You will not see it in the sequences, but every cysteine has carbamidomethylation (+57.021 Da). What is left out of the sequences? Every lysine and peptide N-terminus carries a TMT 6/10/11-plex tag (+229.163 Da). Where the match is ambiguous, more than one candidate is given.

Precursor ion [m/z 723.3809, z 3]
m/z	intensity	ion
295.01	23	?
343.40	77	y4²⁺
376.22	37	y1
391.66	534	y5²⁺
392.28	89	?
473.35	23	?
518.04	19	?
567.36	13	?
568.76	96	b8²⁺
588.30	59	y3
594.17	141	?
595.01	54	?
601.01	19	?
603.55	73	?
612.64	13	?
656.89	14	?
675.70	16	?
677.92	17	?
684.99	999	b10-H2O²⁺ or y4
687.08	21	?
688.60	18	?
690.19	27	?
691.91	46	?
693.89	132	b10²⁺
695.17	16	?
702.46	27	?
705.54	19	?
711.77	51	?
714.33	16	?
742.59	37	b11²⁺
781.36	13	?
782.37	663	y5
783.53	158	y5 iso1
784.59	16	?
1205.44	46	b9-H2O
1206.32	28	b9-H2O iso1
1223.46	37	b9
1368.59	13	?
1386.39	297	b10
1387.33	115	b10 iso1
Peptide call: AYTVNQETSYPPPDK, probability 90%
Mods: only the fixed ones
Calculated mass: 2167.1203 Da
Mass error: +0.3 ppm
Explained intensity: 81%
Observed mass: 2167.121 Da
Stretches of unproven order: A1-T8, P13-D14

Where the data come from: Species listed for the study: Homo sapiens and Mus musculus. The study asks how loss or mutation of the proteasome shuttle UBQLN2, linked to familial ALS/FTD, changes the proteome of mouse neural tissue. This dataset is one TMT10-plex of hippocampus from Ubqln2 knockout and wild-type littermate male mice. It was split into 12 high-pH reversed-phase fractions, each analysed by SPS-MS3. The sample: material: hippocampus; tmt channels: Ubqln2 knockout and wild type littermates mixed; method: TMT10-plex SPS-MS3, Orbitrap Fusion; fraction: 2. The protein sample was treated with trypsin for digestion. How were the ions fragmented? By CID. Low-resolution MS/MS; allow 0.5 m/z on fragment masses.